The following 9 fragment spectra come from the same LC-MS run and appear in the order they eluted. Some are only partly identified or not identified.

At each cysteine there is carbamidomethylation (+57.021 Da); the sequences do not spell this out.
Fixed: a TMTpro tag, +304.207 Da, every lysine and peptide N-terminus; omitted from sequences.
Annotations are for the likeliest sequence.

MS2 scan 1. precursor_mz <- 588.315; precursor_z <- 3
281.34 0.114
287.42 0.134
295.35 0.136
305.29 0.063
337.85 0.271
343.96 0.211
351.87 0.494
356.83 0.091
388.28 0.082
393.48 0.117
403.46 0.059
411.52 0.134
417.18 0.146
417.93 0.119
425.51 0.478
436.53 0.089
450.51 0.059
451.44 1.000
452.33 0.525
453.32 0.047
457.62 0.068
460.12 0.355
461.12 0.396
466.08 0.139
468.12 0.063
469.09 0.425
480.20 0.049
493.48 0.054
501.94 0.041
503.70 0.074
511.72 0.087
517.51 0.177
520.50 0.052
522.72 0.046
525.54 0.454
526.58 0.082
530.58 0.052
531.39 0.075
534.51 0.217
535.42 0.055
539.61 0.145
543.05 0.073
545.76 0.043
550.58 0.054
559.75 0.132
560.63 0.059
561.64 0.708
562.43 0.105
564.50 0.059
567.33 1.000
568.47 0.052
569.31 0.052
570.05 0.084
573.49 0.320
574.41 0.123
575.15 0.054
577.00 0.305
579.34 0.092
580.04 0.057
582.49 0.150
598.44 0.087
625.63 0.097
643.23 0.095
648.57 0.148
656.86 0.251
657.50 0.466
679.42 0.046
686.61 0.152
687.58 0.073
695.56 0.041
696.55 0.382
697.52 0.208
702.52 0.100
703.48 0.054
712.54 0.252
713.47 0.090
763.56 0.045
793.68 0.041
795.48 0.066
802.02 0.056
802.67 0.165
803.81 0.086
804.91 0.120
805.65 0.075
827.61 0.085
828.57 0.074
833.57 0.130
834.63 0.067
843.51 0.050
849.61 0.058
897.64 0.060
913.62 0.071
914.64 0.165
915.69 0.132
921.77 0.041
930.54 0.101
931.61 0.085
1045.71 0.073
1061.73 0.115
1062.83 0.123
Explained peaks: 451.44 is y1, 582.49 is y2, 696.55 is y3, 827.61 is y4, 914.64 is y5, 1061.73 is y6, 531.39 is y6++, 295.35 is b2++, 702.52 is b3, 351.87 is b3++, 849.61 is b4, 425.51 is b4++, 469.09 is b5++, 534.51 is b6++, 564.50 is y2-H2O, 525.54 is b6-H2O++, 697.52 is y3 iso1, 703.48 is b3 iso1
Proposed sequence: M[Oxidation]HIFSMNMK [0.55] / MHIFSM[Oxidation]NMK [0.35] / MHIFSMNM[Oxidation]K [0.05]
The site of the modification is ambiguous.
Measured neutral mass: 1761.923 Da

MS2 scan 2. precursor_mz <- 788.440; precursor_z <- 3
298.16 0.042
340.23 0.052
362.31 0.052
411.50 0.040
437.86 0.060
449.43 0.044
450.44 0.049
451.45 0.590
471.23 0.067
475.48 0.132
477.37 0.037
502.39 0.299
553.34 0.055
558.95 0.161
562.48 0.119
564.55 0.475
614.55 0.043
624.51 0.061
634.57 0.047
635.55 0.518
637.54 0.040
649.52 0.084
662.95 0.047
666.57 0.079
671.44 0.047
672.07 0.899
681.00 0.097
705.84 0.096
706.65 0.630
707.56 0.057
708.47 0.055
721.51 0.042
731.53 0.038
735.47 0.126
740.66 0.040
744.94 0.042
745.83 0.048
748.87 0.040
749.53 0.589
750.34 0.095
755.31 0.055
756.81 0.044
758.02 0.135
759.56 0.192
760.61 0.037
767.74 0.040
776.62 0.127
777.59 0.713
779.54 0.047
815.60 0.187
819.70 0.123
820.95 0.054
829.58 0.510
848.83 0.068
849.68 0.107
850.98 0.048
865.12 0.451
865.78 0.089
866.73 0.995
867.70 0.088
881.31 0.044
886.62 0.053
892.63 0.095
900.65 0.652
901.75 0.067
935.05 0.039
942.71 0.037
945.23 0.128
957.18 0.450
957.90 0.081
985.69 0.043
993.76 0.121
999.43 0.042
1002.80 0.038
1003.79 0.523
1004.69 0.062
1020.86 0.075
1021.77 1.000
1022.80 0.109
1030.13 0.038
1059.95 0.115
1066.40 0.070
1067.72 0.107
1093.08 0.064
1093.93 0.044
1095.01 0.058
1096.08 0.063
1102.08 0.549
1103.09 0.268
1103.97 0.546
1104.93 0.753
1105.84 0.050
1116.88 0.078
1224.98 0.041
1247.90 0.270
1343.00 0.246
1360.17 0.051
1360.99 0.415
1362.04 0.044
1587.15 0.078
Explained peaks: 451.45 is y1, 564.55 is y2, 635.55 is y3, 706.65 is y4, 866.73 is y5, 1003.79 is y6, 1116.88 is y7, 558.95 is y7++, 1343.00 is y9, 672.07 is y9++, 745.83 is y10++, 1587.15 is y11, 945.23 is y14++, 475.48 is b2, 562.48 is b3, 649.52 is b4, 777.59 is b5, 1021.77 is b7, 1247.90 is b9, 1360.99 is b10, 681.00 is b10++, 749.53 is b11++, 829.58 is b12++, 865.12 is b13++, 900.65 is b14++, 957.18 is b15++, 759.56 is b5-H2O, 993.76 is a7, 707.56 is y4 iso1, 867.70 is y5 iso1, 1022.80 is b7 iso1, 1362.04 is b10 iso1
Proposed sequence: GISSQPFPELHCAALK [0.99]
Theoretical neutral mass: 2362.2964 Da | Measured neutral mass: 2362.298 Da | Stretches of unproven order: G1-I2, P8-E9

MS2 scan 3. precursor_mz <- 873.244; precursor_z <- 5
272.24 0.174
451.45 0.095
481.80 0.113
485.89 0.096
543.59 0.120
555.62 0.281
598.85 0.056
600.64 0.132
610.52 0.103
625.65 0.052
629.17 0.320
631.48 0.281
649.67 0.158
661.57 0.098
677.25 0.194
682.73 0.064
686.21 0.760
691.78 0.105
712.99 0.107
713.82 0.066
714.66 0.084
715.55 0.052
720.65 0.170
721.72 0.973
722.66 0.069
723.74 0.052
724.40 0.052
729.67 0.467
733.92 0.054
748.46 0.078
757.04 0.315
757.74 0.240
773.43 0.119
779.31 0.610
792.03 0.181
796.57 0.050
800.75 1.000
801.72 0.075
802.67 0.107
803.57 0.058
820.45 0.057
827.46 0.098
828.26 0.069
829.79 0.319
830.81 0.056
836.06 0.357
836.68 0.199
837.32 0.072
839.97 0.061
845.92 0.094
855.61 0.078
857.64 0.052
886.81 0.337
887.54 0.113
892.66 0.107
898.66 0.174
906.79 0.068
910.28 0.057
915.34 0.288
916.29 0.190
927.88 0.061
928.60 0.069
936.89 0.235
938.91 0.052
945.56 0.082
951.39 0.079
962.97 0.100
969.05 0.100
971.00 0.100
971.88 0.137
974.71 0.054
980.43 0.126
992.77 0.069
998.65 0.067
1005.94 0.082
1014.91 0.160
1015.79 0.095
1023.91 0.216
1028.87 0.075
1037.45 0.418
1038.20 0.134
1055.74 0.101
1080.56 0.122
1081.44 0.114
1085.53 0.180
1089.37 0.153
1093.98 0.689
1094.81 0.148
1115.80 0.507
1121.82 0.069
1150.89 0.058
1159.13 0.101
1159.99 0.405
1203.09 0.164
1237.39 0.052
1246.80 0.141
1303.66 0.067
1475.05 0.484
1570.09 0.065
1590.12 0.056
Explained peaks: 451.45 is y1, 485.89 is y3++, 543.59 is y4++, 600.64 is y5++, 629.17 is y6++, 686.21 is y7++, 721.72 is y8++, 757.04 is y9++, 800.75 is y10++, 836.06 is y11++, 1089.37 is y16++, 481.80 is b6++, 555.62 is b7++, 598.85 is b8++, 649.67 is b9++, 729.67 is b10++, 779.31 is b11++, 829.79 is b12++, 886.81 is b13++, 915.34 is b14++, 1037.45 is b16++, 1093.98 is b17++, 1159.13 is b18++, 945.56 is b6-NH3, 1085.53 is y4 or y26+++
Proposed sequence: RGSDELFSTCVTNGPFIMSSNSASAANGNDSKK [0.99]
Theoretical neutral mass: 4361.1838 Da | Measured neutral mass: 4361.184 Da | Stretches of unproven order: R1-L6, P15-F16, S19-S22, S31-K32

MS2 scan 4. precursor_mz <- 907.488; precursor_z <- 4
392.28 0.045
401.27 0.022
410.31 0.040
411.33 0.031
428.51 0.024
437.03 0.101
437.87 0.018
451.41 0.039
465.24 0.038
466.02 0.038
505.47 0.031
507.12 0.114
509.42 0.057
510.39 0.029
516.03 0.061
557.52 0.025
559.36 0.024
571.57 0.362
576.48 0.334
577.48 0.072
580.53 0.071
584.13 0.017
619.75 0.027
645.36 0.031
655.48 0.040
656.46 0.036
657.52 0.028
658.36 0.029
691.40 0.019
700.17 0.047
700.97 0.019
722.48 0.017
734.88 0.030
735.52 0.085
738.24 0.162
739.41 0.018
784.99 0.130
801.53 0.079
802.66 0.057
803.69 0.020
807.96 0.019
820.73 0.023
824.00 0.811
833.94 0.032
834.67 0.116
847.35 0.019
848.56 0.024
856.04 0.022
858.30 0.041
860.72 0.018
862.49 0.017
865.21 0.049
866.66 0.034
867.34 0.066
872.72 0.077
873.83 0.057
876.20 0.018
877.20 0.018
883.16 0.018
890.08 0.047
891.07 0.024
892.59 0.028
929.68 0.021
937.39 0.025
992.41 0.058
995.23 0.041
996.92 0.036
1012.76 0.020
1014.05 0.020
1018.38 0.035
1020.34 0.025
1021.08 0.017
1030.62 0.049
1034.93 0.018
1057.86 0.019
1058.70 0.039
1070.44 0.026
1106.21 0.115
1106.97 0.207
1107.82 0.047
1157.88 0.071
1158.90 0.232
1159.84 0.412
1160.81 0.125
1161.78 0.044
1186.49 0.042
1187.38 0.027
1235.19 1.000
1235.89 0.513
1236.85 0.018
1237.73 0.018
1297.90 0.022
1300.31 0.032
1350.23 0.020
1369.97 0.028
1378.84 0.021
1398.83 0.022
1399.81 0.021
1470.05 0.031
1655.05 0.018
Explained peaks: 1106.21 is y19++, 738.24 is y19+++, 1186.49 is y20++, 392.28 is b1, 505.47 is b2, 576.48 is b3, 801.53 is b5, 872.72 is b6, 437.03 is b6++, 929.68 is b7, 1030.62 is b8, 1159.84 is b9, 507.12 is b8-H2O++, 1398.83 is b11-H2O, 577.48 is b3 iso1, 1160.81 is b9 iso1
Proposed sequence: SLAPQAGTEPCPPEAAACLLGGSKPVNLGR [0.99]
Theoretical neutral mass: 3625.9206 Da | Measured neutral mass: 3625.923 Da | Stretches of unproven order: P4-Q5, P12-R30

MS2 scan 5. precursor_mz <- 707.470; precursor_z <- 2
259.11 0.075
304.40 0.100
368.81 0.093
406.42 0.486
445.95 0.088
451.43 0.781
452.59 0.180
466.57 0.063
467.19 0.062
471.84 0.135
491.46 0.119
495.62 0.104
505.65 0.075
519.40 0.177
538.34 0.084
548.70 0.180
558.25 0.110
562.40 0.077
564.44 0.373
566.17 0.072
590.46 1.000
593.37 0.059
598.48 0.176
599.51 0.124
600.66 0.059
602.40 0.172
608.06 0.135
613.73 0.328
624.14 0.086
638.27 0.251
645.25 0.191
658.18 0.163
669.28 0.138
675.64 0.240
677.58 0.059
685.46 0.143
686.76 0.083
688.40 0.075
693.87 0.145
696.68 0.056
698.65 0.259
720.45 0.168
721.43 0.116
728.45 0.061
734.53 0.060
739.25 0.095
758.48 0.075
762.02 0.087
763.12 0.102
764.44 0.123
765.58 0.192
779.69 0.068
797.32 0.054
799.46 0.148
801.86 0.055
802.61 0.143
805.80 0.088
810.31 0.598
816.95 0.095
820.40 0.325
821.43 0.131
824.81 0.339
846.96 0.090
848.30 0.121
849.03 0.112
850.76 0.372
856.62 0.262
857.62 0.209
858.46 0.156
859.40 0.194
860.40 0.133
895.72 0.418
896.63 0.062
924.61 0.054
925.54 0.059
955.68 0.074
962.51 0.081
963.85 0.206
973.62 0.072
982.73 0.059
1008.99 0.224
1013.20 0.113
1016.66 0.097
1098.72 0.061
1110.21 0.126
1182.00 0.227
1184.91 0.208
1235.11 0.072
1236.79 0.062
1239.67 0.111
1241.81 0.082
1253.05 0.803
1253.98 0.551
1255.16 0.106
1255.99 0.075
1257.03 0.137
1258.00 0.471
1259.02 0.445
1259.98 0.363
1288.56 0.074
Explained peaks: 451.43 is y1, 564.44 is y2, 677.58 is y3, 824.81 is y4, 895.72 is y5, 1008.99 is y6, 406.42 is b1, 519.40 is b2, 590.46 is b3, 850.76 is b5, 963.85 is b6, 491.46 is a2, 562.40 is a3, 698.65 is precursor-H2O++, 452.59 is y1 iso1, 896.63 is y5 iso1
Proposed sequence: TIAFLLK [0.95]
Theoretical neutral mass: 1412.9252 Da | Measured neutral mass: 1412.925 Da | Stretches of unproven order: none

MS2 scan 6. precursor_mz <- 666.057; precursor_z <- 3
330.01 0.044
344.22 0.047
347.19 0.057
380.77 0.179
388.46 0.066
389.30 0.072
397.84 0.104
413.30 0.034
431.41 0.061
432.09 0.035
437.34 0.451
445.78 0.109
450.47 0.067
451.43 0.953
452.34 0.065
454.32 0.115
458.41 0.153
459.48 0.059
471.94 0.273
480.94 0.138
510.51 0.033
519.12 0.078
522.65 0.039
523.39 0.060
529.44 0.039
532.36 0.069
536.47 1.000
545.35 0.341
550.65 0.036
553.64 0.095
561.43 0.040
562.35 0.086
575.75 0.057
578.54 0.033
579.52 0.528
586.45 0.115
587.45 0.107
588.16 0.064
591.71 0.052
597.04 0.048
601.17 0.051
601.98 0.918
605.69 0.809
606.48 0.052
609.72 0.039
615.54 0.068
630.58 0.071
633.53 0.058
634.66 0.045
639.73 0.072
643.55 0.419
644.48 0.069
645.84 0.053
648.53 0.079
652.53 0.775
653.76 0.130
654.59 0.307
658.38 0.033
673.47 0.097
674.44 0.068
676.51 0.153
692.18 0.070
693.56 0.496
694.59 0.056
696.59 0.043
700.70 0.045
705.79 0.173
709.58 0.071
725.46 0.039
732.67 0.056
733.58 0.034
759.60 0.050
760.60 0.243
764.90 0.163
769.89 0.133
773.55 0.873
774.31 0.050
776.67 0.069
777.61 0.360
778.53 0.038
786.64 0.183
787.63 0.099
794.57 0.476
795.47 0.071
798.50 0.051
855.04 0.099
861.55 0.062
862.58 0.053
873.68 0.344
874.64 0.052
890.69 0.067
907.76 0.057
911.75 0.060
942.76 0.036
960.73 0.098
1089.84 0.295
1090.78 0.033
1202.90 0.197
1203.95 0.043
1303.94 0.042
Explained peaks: 451.43 is y1, 579.52 is y2, 693.56 is y3, 794.57 is y4, 397.84 is y4++, 907.76 is y5, 454.32 is y5++, 519.12 is y6++, 562.35 is y7++, 760.60 is b4, 873.68 is b5, 960.73 is b6, 480.94 is b6++, 1089.84 is b7, 545.35 is b7++, 1202.90 is b8, 601.98 is b8++, 1303.94 is b9, 652.53 is b9++, 773.55 is b11++, 676.51 is y3-NH3, 777.61 is y4-NH3, 890.69 is y5-NH3, 553.64 is y7-H2O++, 471.94 is b6-H2O++, 536.47 is b7-H2O++, 633.53 is a3, 643.55 is b9-H2O++ or b3-H2O, 452.34 is y1 iso1, 694.59 is y3 iso1, 778.53 is y4-NH3 iso1, 795.47 is y4 iso1, 874.64 is b5 iso1, 1090.78 is b7 iso1, 1203.95 is b8 iso1
Proposed sequence: VQEVLSEITNQK [0.99]
Theoretical neutral mass: 1995.1498 Da | Measured neutral mass: 1995.149 Da | Stretches of unproven order: V1-V4

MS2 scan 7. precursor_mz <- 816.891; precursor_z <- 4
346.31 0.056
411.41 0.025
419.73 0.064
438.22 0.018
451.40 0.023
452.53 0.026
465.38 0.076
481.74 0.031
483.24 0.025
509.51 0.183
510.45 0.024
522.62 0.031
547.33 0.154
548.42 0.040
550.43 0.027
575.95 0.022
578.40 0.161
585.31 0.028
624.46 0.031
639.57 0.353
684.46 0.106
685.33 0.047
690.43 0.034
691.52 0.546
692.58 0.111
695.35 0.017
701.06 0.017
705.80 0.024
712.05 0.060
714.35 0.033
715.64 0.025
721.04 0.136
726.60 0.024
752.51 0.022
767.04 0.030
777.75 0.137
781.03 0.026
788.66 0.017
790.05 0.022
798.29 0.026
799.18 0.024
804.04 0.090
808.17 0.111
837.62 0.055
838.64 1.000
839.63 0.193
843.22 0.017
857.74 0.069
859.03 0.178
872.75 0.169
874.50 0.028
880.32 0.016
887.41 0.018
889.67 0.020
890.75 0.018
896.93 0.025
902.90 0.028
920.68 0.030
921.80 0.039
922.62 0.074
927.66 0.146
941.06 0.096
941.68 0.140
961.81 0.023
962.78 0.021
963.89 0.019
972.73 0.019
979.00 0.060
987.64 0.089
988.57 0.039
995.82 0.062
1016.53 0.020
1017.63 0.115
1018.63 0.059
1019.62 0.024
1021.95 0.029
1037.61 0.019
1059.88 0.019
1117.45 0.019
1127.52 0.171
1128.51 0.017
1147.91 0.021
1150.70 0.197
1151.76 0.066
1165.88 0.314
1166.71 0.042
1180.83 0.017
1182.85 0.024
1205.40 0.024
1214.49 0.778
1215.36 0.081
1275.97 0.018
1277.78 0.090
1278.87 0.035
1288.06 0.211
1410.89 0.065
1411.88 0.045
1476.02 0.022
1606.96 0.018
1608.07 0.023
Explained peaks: 547.33 is y4, 684.46 is y5, 920.68 is y7, 1017.63 is y8, 509.51 is y8++, 1277.78 is y10, 639.57 is y10++, 721.04 is y11++, 857.74 is y13++, 995.82 is y15++, 1165.88 is y18++, 1214.49 is y19++, 1288.06 is y20++, 859.03 is y20+++, 465.38 is b1, 578.40 is b2, 691.52 is b3, 838.64 is b4, 550.43 is a2, 777.75 is y12++ or y18+++, 548.42 is y4 iso1, 685.33 is y5 iso1, 692.58 is b3 iso1, 839.63 is b4 iso1, 1018.63 is y8 iso1, 1278.87 is y10 iso1
Proposed sequence: CILFPPDQFECLYPYPVHHPCDR [0.99]
Theoretical neutral mass: 3263.5316 Da | Measured neutral mass: 3263.535 Da | Stretches of unproven order: P6-Q8, F9-E10, C11-L12, P14-Y15, V17-H18, P20-R23

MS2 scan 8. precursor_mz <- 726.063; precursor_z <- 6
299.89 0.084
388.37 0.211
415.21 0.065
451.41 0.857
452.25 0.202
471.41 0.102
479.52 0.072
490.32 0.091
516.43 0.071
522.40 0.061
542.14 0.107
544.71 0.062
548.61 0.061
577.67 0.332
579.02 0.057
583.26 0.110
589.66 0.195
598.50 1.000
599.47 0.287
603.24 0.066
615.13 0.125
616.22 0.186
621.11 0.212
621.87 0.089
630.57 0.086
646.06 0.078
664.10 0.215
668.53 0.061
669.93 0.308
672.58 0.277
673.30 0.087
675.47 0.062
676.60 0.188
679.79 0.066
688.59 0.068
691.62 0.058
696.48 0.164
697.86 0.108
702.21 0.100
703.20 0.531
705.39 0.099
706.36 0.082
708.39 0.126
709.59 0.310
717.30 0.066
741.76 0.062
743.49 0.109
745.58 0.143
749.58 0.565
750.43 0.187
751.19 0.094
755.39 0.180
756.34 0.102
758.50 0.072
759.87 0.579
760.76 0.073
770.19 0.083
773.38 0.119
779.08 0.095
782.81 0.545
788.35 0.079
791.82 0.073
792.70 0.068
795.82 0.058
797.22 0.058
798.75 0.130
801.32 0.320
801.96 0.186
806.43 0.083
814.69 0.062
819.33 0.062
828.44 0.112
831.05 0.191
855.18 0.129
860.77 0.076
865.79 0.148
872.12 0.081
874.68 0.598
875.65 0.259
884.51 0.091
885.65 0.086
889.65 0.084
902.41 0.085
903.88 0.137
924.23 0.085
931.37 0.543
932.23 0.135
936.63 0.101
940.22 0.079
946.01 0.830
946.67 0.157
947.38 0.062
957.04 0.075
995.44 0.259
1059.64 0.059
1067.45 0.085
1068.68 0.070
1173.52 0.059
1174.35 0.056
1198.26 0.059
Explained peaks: 451.41 is y1, 598.50 is y2, 299.89 is y2++, 745.58 is y3, 889.65 is y5, 672.58 is b10++, 801.32 is b13++, 874.68 is b14++, 931.37 is b15++, 452.25 is y1 iso1, 599.47 is y2 iso1
Proposed sequence: LSGSARPQELVGTFIQQEVGKPEDEASGSFFK [0.98]
Theoretical neutral mass: 4350.3318 Da | Measured neutral mass: 4350.334 Da | Stretches of unproven order: L1-L10, V11-T13, Q16-S27, G28-S29

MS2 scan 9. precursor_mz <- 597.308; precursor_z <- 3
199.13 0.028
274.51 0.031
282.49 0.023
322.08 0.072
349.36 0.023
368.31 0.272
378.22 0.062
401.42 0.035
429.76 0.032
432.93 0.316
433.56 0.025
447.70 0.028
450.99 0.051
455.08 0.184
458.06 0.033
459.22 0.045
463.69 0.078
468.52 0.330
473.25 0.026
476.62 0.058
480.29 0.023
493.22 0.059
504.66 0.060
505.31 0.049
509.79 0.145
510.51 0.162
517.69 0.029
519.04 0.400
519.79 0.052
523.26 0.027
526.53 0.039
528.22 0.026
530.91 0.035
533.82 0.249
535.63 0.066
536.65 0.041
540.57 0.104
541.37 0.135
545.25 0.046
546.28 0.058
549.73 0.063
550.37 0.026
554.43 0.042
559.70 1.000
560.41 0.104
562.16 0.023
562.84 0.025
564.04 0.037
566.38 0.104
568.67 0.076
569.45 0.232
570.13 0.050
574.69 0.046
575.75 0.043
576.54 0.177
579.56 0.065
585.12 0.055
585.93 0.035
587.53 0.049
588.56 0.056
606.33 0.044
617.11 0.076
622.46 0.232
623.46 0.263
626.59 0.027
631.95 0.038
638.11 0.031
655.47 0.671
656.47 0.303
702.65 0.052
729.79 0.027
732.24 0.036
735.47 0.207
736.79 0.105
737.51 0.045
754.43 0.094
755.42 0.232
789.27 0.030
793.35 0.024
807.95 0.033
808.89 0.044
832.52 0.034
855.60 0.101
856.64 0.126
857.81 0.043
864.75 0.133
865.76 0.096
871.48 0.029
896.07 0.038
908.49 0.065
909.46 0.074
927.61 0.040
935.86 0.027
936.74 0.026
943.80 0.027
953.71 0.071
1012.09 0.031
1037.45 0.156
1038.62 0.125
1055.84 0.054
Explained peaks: 754.43 is y6, 855.60 is y7, 793.35 is b4, 432.93 is b5++, 468.52 is b6++, 519.04 is b7++, 1037.45 is y10-NH3, 509.79 is b7-H2O++, 1038.62 is y10-NH3 iso1
Proposed sequence: MHYGAATHIQNSR [0.90]
Theoretical neutral mass: 1788.9014 Da | Measured neutral mass: 1788.902 Da | Stretches of unproven order: M1-G4, H8-R13

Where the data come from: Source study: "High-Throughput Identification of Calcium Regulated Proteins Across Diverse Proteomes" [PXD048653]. The sample was prepared from Homo sapiens. Sample conditions: strain: HEK293T; material: cell lysate, soluble fraction after heating; treatment: thermal gradient 42-62 °C (PISA). Cleaved with trypsin. Instrument: Orbitrap Eclipse (fragmentation by CID). Fragments were measured at unit resolution, so match them within 0.5 m/z.